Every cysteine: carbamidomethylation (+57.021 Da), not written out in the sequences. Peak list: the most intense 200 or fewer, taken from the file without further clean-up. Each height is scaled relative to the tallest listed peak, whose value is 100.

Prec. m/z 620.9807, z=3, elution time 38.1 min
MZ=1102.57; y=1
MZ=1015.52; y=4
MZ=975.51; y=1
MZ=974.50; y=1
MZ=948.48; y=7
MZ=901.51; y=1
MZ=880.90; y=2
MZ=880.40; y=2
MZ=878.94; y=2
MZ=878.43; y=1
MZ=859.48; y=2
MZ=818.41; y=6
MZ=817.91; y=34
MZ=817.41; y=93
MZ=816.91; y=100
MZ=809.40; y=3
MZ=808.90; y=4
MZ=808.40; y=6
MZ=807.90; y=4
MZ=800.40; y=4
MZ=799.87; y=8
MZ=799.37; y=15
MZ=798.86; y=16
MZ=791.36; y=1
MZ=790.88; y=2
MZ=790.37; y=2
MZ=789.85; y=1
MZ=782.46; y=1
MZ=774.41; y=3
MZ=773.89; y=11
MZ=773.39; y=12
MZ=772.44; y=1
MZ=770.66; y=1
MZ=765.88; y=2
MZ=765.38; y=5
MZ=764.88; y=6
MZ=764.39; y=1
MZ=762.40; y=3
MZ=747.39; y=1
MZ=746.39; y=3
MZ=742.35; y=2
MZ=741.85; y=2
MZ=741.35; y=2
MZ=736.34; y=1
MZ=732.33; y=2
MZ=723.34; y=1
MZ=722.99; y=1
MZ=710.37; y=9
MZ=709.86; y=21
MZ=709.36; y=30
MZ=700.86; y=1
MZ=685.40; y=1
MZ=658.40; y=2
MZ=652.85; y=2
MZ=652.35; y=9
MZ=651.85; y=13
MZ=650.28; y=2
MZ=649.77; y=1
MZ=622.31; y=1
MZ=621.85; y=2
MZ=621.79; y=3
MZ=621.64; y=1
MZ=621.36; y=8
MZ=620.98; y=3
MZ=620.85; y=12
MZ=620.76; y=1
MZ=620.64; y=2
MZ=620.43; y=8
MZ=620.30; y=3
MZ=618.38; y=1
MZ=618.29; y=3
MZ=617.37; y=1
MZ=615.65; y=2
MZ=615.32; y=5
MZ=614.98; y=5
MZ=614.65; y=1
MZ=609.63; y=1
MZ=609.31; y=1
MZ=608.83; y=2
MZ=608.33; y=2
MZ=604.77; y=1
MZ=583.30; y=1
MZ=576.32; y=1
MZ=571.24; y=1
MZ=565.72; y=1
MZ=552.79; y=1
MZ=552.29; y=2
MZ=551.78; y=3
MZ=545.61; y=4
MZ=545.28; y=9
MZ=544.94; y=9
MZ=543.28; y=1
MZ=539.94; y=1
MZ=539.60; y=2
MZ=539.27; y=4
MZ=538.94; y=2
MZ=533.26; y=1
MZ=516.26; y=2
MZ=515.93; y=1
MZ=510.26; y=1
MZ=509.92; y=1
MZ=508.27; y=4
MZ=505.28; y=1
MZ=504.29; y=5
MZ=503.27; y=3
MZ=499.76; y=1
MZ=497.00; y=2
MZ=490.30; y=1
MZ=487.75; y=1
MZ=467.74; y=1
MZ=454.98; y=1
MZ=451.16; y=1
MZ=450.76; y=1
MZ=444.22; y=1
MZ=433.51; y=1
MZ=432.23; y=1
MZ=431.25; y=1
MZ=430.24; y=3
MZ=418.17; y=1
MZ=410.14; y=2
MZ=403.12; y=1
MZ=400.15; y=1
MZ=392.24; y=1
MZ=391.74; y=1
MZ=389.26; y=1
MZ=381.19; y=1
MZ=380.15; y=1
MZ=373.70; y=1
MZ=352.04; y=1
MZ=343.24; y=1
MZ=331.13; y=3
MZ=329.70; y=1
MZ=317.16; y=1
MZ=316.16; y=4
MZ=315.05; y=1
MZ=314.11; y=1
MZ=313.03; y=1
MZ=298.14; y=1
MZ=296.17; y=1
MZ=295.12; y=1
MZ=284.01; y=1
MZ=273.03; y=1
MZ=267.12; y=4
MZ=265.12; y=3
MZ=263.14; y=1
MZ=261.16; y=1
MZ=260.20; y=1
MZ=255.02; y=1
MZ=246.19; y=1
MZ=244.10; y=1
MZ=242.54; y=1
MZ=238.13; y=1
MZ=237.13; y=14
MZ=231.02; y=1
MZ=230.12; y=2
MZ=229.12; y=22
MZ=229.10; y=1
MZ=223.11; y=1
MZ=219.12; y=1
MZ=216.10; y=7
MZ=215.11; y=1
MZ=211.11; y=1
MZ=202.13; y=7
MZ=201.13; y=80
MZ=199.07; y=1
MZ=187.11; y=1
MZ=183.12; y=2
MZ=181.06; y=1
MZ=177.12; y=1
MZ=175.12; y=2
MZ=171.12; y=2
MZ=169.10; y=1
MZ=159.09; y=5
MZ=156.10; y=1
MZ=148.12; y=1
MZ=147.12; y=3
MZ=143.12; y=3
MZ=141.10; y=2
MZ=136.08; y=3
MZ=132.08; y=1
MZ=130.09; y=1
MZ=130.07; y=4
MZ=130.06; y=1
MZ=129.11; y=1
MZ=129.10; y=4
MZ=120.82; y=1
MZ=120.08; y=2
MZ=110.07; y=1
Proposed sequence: DISQDSLQDIKQ[Deamidated]KVQD - likely or DISQDSLQDIKQKVQ[Deamidated]D - long shot
From protein: E3 ubiquitin-protein ligase ARIH1 (ARIH1, Q9Y4X5)
Protein positions: 512-527
Organism: Homo sapiens
Observed mass: 1859.920 Da
Peak annotations (first sequence): 816.91 -> y14(2+) | 817.41 -> y14(2+) iso1 | 201.13 -> a2 | 817.91 -> y14(2+) iso2 | 709.36 -> y12(2+) | 229.12 -> b2 | 709.86 -> y12(2+) iso1 | 651.85 -> y11(2+) | 773.39 -> y13(2+) | 773.89 -> y13(2+) iso1 | 710.37 -> y12(2+) iso2 | 545.28 -> y14(3+) iso1 | 544.94 -> y14(3+) | 652.35 -> y11(2+) iso1 | 202.13 -> a2 iso1 | 818.41 -> y14(2+) iso3 | 764.88 -> y13-NH3(2+) | 808.40 -> y14-NH3(2+) | 614.98 -> parent-H2O(3+) | 765.38 -> y13-NH3(2+) iso1 | 800.40 -> b14(2+) | 316.16 -> b3 | 807.90 -> y14-H2O(2+) | 545.61 -> y14(3+) iso2 | 808.90 -> y14-NH3(2+) iso1 | 551.78 -> y9(2+) | 746.39 -> y6 | 430.24 -> y7(2+) | 809.40 -> y14-NH3(2+) iso2 | 859.48 -> y7 | 765.88 -> y13-NH3(2+) iso2 | 608.33 -> y10(2+) | 552.29 -> y9(2+) iso1 | 741.35 -> b7-H2O | 652.85 -> y11(2+) iso2 | 608.83 -> y10(2+) iso1 | 230.12 -> b2 iso1 | 516.26 -> y13(3+) iso1 | 515.93 -> y13(3+) | 1102.57 -> y9 | 974.50 -> y8 | 543.28 -> y9-NH3(2+) | 444.22 -> b4 | 764.39 -> y13-H2O(2+) | 747.39 -> y6 iso1 | 244.10 -> y2-H2O | 487.75 -> y8(2+) | 298.14 -> b3-H2O | 552.79 -> y9(2+) iso2 | 373.70 -> y6(2+) | 317.16 -> b3 iso1

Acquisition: The biological material was derived from Homo sapiens. Fragmentation method: HCD.